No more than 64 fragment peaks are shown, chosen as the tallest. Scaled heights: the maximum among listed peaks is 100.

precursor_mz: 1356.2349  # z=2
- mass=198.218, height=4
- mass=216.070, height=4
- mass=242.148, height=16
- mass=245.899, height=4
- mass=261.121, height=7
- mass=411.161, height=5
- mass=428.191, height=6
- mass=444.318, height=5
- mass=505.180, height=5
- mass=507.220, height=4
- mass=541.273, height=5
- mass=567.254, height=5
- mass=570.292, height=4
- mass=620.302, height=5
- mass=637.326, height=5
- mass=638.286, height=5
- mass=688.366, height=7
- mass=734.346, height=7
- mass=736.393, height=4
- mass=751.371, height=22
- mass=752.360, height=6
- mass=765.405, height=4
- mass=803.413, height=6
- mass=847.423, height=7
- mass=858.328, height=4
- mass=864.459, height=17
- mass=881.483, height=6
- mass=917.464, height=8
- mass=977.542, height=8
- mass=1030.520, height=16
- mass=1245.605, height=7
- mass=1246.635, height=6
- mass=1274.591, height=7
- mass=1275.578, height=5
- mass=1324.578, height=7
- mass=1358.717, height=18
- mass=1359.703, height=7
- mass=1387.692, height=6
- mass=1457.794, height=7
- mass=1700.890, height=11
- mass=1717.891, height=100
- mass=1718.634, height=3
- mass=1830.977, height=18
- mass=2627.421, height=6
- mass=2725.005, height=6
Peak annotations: 242.15 -> b2 | 261.12 -> internal PY | 428.19 -> internal NNQA | 444.32 -> y4 | 688.37 -> internal PYVLNT | 751.37 -> b7-NH3 | 803.41 -> y7 | 864.46 -> b8-NH3 | 881.48 -> b8 | 917.46 -> y8 | 977.54 -> b9-NH3 | 1358.72 -> y12 | 1457.79 -> y13 | 1700.89 -> y15-NH3 | 1717.89 -> y15 | 1830.98 -> y16
Peptide: LQVNNQALIPYVLNTLNDEDLALK 90%
Modified residues: none
Molecular formula: C121H199N31O39
Calculated monoisotopic mass: 2710.4541 Da
Backbone bonds with an ion: 8 of 23
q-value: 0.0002
Source protein: Clathrin heavy chain linker core motif domain-containing protein (PTTT1_LOCUS16091, A0A8J9S407)
Protein positions: 313-336
Taxon: Phaeodactylum tricornutum

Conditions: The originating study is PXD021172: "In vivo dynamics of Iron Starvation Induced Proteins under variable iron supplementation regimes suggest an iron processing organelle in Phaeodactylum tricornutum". The sample under study is from Phaeodactylum tricornutum. For digestion, trypsin was used. Tandem mass spectra were obtained on Q Exactive Plus.